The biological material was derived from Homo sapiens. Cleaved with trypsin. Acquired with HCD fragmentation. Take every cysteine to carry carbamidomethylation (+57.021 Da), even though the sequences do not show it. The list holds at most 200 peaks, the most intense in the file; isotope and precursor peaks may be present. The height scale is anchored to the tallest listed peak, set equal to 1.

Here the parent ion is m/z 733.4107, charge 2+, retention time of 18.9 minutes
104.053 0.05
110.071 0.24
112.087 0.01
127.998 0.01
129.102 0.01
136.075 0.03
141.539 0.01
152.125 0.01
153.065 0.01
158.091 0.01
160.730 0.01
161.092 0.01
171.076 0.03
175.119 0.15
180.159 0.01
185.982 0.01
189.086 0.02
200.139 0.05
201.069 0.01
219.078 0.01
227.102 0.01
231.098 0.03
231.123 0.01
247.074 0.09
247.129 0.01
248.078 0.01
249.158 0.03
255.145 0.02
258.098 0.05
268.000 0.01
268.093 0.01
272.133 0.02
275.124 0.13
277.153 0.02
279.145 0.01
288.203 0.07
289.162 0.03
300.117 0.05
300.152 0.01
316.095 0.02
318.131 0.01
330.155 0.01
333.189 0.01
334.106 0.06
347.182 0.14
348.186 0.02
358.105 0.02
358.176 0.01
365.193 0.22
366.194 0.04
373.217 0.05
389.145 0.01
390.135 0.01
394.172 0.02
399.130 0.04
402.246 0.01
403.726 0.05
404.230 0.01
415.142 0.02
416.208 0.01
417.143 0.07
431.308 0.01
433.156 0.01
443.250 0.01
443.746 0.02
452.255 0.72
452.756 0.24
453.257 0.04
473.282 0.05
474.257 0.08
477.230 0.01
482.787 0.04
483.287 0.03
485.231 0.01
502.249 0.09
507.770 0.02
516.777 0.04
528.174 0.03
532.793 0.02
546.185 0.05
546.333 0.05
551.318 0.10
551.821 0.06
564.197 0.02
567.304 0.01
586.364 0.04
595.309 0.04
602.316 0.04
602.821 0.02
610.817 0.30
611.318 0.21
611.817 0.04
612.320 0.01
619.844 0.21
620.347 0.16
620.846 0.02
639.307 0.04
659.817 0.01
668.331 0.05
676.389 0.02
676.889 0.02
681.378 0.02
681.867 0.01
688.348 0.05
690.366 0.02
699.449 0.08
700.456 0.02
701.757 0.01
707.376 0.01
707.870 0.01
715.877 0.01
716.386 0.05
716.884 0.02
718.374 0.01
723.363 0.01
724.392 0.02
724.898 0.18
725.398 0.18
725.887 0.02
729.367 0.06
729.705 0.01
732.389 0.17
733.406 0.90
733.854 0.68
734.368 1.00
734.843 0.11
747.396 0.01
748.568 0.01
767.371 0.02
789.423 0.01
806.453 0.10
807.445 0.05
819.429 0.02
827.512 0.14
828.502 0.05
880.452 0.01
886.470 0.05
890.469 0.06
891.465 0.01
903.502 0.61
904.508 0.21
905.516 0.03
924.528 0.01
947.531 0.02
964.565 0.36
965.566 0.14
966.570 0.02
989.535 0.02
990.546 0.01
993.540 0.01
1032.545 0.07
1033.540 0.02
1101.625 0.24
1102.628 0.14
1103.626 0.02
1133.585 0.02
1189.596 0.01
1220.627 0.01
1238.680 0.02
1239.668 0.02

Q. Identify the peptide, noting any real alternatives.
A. NIHHHQILAINR
Assignment confidence: near certain, 99%
Could also be: none

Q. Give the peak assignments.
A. 733.41 prec^2 | 964.57 y8 | 110.07 immonium H | 1101.63 y9 | 365.19 b3 | 619.84 y10^2 | 611.32 a5 | 725.40 prec-NH3^2 M+1 | 724.90 prec-NH3^2 | 620.35 y10^2 M+1 | 175.12 y1 | 827.51 y7 | 1102.63 y9 M+1 | 347.18 b3-H2O | 965.57 y8 M+1 | 551.32 y9^2 | 502.25 b4 | 699.45 y6 | 474.26 a4 | 551.82 y9^2 M+1 | 473.28 y4 | 200.14 a2 | 586.36 y5 | 639.31 b5 | 366.19 b3 M+1 | 482.79 y8^2 | 483.29 y8^2 M+1 | 289.16 y2 | 767.37 b6 | 676.89 y11^2 M+1 | 676.39 y11^2 | 1103.63 y9 M+2 | 966.57 y8 M+2 | 1238.68 y10 | 700.46 y6 M+1 | 724.39 prec-H2O^2 | 272.13 y2-NH3 | 620.85 y10^2 M+2 | 532.79 b9^2 | 348.19 b3-H2O M+1 | 947.53 y8-NH3 | 112.09 immonium R-NH3 | 993.54 b8 | 612.32 a5 M+1 | 880.45 b7 | 485.23 b4-NH3 | 402.25 y3 | 158.09 y1-NH3